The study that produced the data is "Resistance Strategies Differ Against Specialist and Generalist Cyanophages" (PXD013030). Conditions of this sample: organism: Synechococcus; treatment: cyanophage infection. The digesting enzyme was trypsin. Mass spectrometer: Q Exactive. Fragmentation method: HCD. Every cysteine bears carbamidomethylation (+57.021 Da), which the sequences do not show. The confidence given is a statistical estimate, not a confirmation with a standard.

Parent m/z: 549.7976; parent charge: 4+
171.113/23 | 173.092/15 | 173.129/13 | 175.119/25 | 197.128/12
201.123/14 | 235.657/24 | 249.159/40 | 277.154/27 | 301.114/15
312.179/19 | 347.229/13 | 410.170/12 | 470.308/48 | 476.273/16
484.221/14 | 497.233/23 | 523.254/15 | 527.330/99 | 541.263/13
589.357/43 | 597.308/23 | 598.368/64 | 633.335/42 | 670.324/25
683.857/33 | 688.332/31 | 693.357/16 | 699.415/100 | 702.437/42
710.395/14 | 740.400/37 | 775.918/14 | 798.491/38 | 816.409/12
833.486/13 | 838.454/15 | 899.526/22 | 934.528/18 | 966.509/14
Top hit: LYYTFPVGENLTVTAGPVVR
Confidence: 99%
Not ruled out: none found
Explained intensity: 60%; Bonds covered: 10 of 19; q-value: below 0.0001; Order taken from the database: L1-Y2, Y3-T4, P6-L11, P17-V19
Fragment annotation: 173.09 = int. TA; 173.13 = int. TV-CO; 175.12 = y1; 197.13 = int. PV; 201.12 = int. TV; 235.66 = y4^2+; 249.16 = a2; 277.15 = b2; 301.11 = int. GEN; 470.31 = y4; 497.23 = int. PVGEN; 523.25 = b4-H2O; 527.33 = y5; 541.26 = b4; 598.37 = y6; 670.32 = b5-H2O; 688.33 = b5; 699.42 = y7; 798.49 = y8; 899.53 = y9
Likely also present: SKEQIETMLLELSK/3 at m/z 550.30, with 347.23 = y3; 476.27 = y4; 589.36 = y5; 702.44 = y6; 816.41 = b7; 934.53 = y8